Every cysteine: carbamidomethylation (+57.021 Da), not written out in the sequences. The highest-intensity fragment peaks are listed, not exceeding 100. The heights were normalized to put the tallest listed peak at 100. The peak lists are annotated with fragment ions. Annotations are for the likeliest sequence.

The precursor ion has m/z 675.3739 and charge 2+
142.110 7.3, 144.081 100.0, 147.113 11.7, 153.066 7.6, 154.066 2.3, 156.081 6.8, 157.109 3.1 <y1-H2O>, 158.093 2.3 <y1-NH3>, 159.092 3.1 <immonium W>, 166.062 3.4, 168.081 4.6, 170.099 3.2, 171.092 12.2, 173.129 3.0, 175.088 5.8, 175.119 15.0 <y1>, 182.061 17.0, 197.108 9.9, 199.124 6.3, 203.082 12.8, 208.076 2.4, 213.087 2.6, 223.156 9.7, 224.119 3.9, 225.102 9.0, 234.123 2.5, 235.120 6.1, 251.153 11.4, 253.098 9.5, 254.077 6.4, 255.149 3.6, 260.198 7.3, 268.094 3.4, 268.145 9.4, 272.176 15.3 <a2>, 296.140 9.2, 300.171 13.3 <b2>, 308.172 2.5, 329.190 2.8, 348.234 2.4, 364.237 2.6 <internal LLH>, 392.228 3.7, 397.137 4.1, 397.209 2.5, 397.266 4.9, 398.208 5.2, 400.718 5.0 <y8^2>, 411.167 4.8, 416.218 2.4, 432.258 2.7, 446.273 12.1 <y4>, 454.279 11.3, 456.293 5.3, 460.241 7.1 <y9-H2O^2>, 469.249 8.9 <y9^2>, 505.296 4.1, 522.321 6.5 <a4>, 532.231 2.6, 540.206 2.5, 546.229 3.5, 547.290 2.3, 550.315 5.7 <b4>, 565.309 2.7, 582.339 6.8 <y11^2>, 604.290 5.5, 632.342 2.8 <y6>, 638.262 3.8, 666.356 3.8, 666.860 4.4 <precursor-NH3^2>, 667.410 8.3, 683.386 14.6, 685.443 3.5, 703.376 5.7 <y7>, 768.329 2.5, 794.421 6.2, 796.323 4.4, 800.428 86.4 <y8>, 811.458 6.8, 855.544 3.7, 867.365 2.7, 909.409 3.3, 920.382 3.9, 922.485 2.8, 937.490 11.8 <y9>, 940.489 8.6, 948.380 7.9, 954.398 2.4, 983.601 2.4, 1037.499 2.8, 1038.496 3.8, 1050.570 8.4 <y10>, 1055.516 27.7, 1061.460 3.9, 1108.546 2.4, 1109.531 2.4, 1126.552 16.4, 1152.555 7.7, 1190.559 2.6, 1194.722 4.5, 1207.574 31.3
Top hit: WLLHPAADAVTR
Confidence in the match: 0.99
Not ruled out: n/a
Modifications: none | Monoisotopic mass: 1348.7252 Da | Mass error: +6.0 ppm | Protein match: Vinculin (A0A8R2M8N6) | Position in protein: 391-402 | Species: Bombyx mori | Observed mass: 1348.733 Da | Residues the ladder does not order: A7-D8, A9-T11

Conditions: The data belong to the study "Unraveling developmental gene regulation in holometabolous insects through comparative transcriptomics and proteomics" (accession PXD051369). The sample analysed here came from Bombyx mori. Sample details: material: whole animal; time: pupa, day 3 post-pupation; stage: pupa. Proteins were digested with trypsin. Spectra were recorded on Orbitrap Exploris 480 using HCD fragmentation.